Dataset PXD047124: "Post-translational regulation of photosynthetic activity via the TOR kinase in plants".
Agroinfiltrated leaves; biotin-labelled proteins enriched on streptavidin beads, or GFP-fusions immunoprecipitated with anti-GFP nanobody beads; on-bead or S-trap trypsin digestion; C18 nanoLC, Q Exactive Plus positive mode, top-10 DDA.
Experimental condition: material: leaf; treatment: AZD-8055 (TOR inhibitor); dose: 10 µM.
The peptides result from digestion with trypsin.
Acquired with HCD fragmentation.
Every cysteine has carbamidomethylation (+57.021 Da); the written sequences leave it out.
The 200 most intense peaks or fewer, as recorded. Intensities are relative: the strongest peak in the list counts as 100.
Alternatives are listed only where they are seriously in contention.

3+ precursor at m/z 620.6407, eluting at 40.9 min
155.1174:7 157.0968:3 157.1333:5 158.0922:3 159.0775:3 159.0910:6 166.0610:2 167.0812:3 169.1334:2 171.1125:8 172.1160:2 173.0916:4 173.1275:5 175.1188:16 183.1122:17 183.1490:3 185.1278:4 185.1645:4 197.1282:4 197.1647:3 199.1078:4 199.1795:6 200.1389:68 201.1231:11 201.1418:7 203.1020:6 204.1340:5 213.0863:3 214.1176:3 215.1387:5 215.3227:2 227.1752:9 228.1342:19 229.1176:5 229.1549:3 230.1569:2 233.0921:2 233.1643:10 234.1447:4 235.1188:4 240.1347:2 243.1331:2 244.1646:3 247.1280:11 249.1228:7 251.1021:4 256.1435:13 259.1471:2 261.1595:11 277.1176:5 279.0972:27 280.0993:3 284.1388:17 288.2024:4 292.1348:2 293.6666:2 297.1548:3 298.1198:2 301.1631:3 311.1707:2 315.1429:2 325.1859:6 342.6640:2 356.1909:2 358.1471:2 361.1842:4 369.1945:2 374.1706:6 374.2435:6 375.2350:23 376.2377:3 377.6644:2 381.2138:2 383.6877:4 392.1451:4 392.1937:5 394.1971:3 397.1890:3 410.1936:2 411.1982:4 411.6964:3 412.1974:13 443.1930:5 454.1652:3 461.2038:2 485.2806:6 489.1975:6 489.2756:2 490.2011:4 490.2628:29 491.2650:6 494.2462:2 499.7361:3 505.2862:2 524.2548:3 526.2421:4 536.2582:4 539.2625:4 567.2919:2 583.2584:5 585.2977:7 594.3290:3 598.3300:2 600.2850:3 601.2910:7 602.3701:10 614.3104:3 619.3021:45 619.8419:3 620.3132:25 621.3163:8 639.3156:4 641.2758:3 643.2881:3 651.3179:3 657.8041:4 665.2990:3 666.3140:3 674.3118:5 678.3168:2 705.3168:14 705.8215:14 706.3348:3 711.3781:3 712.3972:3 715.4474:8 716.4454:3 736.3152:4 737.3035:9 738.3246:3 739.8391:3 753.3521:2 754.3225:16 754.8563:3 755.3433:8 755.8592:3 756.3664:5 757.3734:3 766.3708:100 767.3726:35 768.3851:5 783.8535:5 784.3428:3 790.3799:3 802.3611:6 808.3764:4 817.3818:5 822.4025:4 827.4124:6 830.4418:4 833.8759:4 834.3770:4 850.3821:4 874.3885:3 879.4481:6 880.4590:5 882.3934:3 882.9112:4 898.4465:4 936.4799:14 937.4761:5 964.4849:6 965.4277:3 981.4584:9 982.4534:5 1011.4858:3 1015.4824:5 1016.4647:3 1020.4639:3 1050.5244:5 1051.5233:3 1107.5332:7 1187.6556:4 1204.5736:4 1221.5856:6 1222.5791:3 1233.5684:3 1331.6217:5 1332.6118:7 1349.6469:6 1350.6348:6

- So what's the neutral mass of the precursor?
  Neutral mass = 3 × (m/z − 1.00728) = 1858.900 Da.

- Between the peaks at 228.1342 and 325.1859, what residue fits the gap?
  The gap comes to 97.0517. The residue that fits is proline (P), residue mass 97.0528.

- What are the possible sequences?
  NLPWQNGNGLFEDSLR
Match probability: 0.99
Not ruled out: none in contention

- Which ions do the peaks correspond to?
  158.0922 y1-NH3 | 159.0910 imm(W) | 171.1125 internal GL | 172.1160 internal GL 13C | 173.1275 internal SL-CO | 175.1188 y1 | 183.1122 internal SL-H2O | 200.1389 a2 | 201.1231 internal SL | 201.1418 a2 13C | 228.1342 b2 | 233.1643 internal LF-CO | 249.1228 internal FE-CO | 256.1435 internal PW-CO | 261.1595 internal LF | 277.1176 internal FE | 284.1388 internal PW | 288.2024 y2 | 315.1429 internal WQ | 325.1859 b3 | 375.2350 y3 | 376.2377 y3 13C | 383.6877 y6²⁺ | 392.1451 internal FED | 412.1974 internal PWQ | 490.2628 y4 | 491.2650 y4 13C | 494.2462 b4-NH3 | 526.2421 internal PWQN | 583.2584 internal PWQNG | 601.2910 y5-H2O | 639.3156 b5 | 666.3140 y12-H2O²⁺ | 766.3708 y6 | 767.3726 y6 13C | 808.3764 y14-NH3²⁺ | 879.4481 y7 | 880.4590 y7 13C | 936.4799 y8 | 937.4761 y8 13C | 981.4584 b9 | 982.4534 b9 13C | 1050.5244 y9 | 1051.5233 y9 13C | 1107.5332 y10 | 1204.5736 y11-NH3 | 1221.5856 y11 | 1222.5791 y11 13C | 1331.6217 y12-H2O | 1332.6118 y12-NH3 | 1349.6469 y12